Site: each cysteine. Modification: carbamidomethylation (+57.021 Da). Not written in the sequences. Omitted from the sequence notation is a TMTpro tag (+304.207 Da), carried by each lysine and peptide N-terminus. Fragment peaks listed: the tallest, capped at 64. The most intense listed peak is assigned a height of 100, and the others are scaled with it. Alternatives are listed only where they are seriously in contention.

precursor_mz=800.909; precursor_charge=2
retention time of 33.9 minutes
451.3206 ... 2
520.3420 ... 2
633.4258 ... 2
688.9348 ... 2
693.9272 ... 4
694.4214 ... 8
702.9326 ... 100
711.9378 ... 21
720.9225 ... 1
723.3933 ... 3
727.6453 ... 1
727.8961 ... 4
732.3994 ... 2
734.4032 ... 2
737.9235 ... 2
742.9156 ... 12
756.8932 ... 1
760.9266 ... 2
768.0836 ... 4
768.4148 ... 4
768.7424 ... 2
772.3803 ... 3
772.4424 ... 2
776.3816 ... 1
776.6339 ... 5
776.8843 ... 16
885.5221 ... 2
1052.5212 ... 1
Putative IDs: {"NNRT(+79.97)IS(+79.97)K": "very likely, 90%"}
Modifications: phosphorylation on T4 and phosphorylation on S6
Molecular formula: C49[13C]14H113N15[15N]4O24P2
Calculated monoisotopic mass: 1599.8032 Da
Cleavages seen: 1 of 6
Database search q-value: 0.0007
Source protein: Serine/arginine-rich splicing factor 1 (PF3D7_0517300, Q8I3T5)
Measured neutral mass: 1599.803 Da
Annotated peaks: 451.32 = y1, 520.34 = y2-H3PO4, 633.43 = y3-H3PO4, 772.44 = b4-H3PO4, 885.52 = b5-H3PO4, 1052.52 = b6-H3PO4

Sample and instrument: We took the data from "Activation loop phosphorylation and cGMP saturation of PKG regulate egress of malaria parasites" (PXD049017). The sample analysed here came from Plasmodium falciparum 3D7. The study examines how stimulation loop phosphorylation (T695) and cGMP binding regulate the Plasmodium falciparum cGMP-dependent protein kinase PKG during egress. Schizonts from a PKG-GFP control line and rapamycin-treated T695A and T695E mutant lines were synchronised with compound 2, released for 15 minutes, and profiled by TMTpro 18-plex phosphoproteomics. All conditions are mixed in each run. Sample details: strain: 3D7; material: schizonts; treatment: compound 2 for 2 h then washout for 15 min; extract: phosphopeptides (SMOAC TiO2 and Fe-NTA), high pH reversed-phase fraction; tmt mix: PKG-GFP control, pkg T695A and pkg T695E lines (rapamycin treated), 3 biological x 2 technical replicates; fraction: 4. enzyme=trypsin. The mass spectrometer used was Orbitrap Eclipse, with CID as the fragmentation method.